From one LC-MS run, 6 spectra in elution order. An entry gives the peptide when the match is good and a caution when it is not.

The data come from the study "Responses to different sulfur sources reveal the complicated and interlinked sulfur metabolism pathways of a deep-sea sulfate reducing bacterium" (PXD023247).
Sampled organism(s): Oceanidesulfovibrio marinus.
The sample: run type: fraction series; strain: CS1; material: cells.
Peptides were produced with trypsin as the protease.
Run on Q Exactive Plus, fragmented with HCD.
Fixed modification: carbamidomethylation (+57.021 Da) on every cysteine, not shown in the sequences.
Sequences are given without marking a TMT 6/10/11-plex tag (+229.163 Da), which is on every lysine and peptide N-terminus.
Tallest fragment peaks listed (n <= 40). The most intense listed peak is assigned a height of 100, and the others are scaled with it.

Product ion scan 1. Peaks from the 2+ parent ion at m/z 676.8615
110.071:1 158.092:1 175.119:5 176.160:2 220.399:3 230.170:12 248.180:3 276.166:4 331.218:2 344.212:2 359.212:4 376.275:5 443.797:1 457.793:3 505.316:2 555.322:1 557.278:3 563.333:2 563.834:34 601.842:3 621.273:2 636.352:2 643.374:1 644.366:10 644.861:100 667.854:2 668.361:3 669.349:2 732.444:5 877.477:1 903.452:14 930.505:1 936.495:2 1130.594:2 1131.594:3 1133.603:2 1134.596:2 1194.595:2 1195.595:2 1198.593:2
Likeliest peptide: EM(ox)DNIEK
Confidence: 0.90
Annotated peaks:
110.071 1 unassigned
158.092 1 unassigned
175.119 5 unassigned
176.160 2 unassigned
220.399 3 unassigned
230.170 12 intact tag
248.180 3 unassigned
276.166 4 unassigned
331.218 2 a1
344.212 2 unassigned
359.212 4 b1
376.275 5 y1
443.797 1 unassigned
457.793 3 unassigned
505.316 2 y2
555.322 1 unassigned
557.278 3 b3-CH4SO
563.333 2 unassigned
563.834 34 unassigned
601.842 3 unassigned
621.273 2 b3
636.352 2 unassigned
643.374 1 unassigned
644.366 10 unassigned
644.861 100 parent-CH4SO 2+
667.854 2 parent-H2O 2+
668.361 3 unassigned
669.349 2 unassigned
732.444 5 y4
877.477 1 unassigned
903.452 14 unassigned
930.505 1 y6-CH4SO
936.495 2 unassigned
1130.594 2 unassigned
1131.594 3 unassigned
1133.603 2 unassigned
1134.596 2 unassigned
1194.595 2 unassigned
1195.595 2 unassigned
1198.593 2 unassigned

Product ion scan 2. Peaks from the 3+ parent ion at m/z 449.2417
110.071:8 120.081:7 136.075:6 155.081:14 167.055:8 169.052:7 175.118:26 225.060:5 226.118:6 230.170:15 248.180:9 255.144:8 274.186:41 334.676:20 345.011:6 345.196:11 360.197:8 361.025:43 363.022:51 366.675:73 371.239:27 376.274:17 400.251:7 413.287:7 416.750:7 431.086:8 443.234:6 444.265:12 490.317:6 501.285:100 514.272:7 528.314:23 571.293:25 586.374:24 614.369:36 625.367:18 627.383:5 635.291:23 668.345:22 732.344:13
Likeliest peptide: DVGIPGAM(ox)GQR
Confidence: 0.99
Annotated peaks:
110.071 8 unassigned
120.081 7 unassigned
136.075 6 unassigned
155.081 14 internal PG
167.055 8 unassigned
169.052 7 unassigned
175.118 26 y1
225.060 5 unassigned
226.118 6 internal PGA
230.170 15 intact tag
248.180 9 unassigned
255.144 8 unassigned
274.186 41 unassigned
334.676 20 y7-CH4SO 2+
345.011 6 unassigned
345.196 11 b1
360.197 8 y3
361.025 43 unassigned
363.022 51 unassigned
366.675 73 y7 2+
371.239 27 unassigned
376.274 17 unassigned
400.251 7 unassigned
413.287 7 unassigned
416.750 7 unassigned
431.086 8 unassigned
443.234 6 parent-H2O 3+
444.265 12 b2
490.317 6 unassigned
501.285 100 b3
514.272 7 y5-CH4SO
528.314 23 unassigned
571.293 25 y6-CH4SO
586.374 24 a4
614.369 36 b4
625.367 18 unassigned
627.383 5 unassigned
635.291 23 y6
668.345 22 y7-CH4SO
732.344 13 y7

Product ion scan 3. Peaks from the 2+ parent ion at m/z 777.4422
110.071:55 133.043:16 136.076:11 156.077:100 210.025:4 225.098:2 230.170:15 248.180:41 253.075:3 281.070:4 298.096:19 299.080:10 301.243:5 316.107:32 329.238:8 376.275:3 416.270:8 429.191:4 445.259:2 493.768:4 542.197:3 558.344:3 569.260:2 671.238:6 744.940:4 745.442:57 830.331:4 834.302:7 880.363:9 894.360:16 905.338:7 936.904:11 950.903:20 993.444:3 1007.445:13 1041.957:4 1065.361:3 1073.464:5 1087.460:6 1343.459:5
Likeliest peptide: VSPVASNFM(ox)K
Confidence: 0.90
Annotated peaks:
110.071 55 unassigned
133.043 16 unassigned
136.076 11 unassigned
156.077 100 unassigned
210.025 4 unassigned
225.098 2 unassigned
230.170 15 intact tag
248.180 41 unassigned
253.075 3 unassigned
281.070 4 unassigned
298.096 19 unassigned
299.080 10 unassigned
301.243 5 a1
316.107 32 unassigned
329.238 8 b1
376.275 3 y1
416.270 8 b2
429.191 4 unassigned
445.259 2 unassigned
493.768 4 unassigned
542.197 3 unassigned
558.344 3 unassigned
569.260 2 unassigned
671.238 6 unassigned
744.940 4 unassigned
745.442 57 parent-CH4SO 2+
830.331 4 unassigned
834.302 7 unassigned
880.363 9 unassigned
894.360 16 unassigned
905.338 7 unassigned
936.904 11 unassigned
950.903 20 unassigned
993.444 3 unassigned
1007.445 13 unassigned
1041.957 4 unassigned
1065.361 3 unassigned
1073.464 5 unassigned
1087.460 6 unassigned
1343.459 5 unassigned

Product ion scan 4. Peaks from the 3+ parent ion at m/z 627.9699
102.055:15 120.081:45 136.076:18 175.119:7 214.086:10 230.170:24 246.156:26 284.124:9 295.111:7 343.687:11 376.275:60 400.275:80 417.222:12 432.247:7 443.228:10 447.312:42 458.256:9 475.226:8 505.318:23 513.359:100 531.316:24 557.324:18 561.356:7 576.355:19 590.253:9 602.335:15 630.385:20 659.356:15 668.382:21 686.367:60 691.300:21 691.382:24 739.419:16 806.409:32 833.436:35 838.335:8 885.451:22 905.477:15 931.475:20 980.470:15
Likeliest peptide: MAVVEGDLM(ox)TDNDAR
Confidence: 0.99
Annotated peaks:
102.055 15 imm E
120.081 45 unassigned
136.076 18 unassigned
175.119 7 y1
214.086 10 unassigned
230.170 24 intact tag
246.156 26 y2
284.124 9 unassigned
295.111 7 unassigned
343.687 11 unassigned
376.275 60 unassigned
400.275 80 unassigned
417.222 12 unassigned
432.247 7 b2
443.228 10 unassigned
447.312 42 unassigned
458.256 9 unassigned
475.226 8 y4
505.318 23 unassigned
513.359 100 unassigned
531.316 24 b3
557.324 18 unassigned
561.356 7 unassigned
576.355 19 unassigned
590.253 9 y5
602.335 15 unassigned
630.385 20 b4
659.356 15 unassigned
668.382 21 unassigned
686.367 60 unassigned
691.300 21 y6
691.382 24 unassigned
739.419 16 unassigned
806.409 32 unassigned
833.436 35 unassigned
838.335 8 y7
885.451 22 unassigned
905.477 15 unassigned
931.475 20 b7
980.470 15 unassigned

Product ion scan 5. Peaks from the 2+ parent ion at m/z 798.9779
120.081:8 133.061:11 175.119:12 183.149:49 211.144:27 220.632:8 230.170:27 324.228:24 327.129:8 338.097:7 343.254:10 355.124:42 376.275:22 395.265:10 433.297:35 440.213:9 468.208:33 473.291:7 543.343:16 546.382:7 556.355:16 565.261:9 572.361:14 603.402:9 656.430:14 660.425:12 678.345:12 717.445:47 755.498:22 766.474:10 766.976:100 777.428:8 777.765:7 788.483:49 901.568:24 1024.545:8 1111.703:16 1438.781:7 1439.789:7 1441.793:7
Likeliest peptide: LFEGAM(ox)LTLK
Confidence: 0.55
Annotated peaks:
120.081 8 imm F
133.061 11 unassigned
175.119 12 unassigned
183.149 49 unassigned
211.144 27 unassigned
220.632 8 unassigned
230.170 27 intact tag
324.228 24 unassigned
327.129 8 unassigned
338.097 7 unassigned
343.254 10 b1
355.124 42 unassigned
376.275 22 y1
395.265 10 unassigned
433.297 35 unassigned
440.213 9 unassigned
468.208 33 unassigned
473.291 7 unassigned
543.343 16 unassigned
546.382 7 unassigned
556.355 16 unassigned
565.261 9 unassigned
572.361 14 unassigned
603.402 9 unassigned
656.430 14 unassigned
660.425 12 unassigned
678.345 12 unassigned
717.445 47 unassigned
755.498 22 unassigned
766.474 10 unassigned
766.976 100 parent-CH4SO 2+
777.428 8 unassigned
777.765 7 unassigned
788.483 49 unassigned
901.568 24 unassigned
1024.545 8 unassigned
1111.703 16 unassigned
1438.781 7 unassigned
1439.789 7 unassigned
1441.793 7 unassigned

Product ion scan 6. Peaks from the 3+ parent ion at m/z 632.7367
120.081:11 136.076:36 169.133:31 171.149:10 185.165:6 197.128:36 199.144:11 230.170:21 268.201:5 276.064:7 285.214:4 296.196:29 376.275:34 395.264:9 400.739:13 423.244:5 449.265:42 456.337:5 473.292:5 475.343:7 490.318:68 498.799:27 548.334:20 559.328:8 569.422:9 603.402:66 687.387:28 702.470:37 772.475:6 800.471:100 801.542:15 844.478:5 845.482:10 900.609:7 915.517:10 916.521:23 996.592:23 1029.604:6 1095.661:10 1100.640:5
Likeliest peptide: TLDAGLPVVVVINK
Confidence: 0.99
Annotated peaks:
120.081 11 unassigned
136.076 36 unassigned
169.133 31 internal PV-CO
171.149 10 internal VV-CO
185.165 6 unassigned
197.128 36 internal PV
199.144 11 internal VV
230.170 21 intact tag
268.201 5 unassigned
276.064 7 unassigned
285.214 4 unassigned
296.196 29 internal PVV
376.275 34 y1
395.264 9 internal PVVV
400.739 13 unassigned
423.244 5 unassigned
449.265 42 unassigned
456.337 5 unassigned
473.292 5 y2-NH3
475.343 7 unassigned
490.318 68 y2
498.799 27 unassigned
548.334 20 unassigned
559.328 8 b3
569.422 9 unassigned
603.402 66 y3
687.387 28 b5
702.470 37 y4
772.475 6 a6
800.471 100 b6
801.542 15 y5
844.478 5 unassigned
845.482 10 unassigned
900.609 7 y6
915.517 10 unassigned
916.521 23 unassigned
996.592 23 b8
1029.604 6 unassigned
1095.661 10 b9
1100.640 5 unassigned